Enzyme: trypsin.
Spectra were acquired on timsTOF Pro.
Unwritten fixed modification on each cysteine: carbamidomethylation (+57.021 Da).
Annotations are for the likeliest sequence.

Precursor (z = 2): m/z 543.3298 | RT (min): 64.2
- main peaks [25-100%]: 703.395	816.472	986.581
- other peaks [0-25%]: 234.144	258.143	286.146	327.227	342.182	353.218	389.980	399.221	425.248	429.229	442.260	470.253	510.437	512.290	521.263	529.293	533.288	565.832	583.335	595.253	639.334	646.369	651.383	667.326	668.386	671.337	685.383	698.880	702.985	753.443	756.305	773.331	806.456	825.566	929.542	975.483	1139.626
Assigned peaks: 234.144 y2 | 258.143 y5-H2O²⁺ | 399.221 internal-IGLD | 533.288 y5 | 646.369 y6 | 668.386 b7 | 685.383 y7-H2O | 703.395 y7 | 816.472 y8 | 929.542 y9 | 986.581 y10
Proposed peptide: VGIIGLDIASK
Confidence: 0.99
PTMs: none
Calculated mass: 1084.6492 Da
Matched intensity: 65%
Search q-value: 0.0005
Precursor neutral mass: 1084.645 Da
Order taken from the database: I8-A9, S10-K11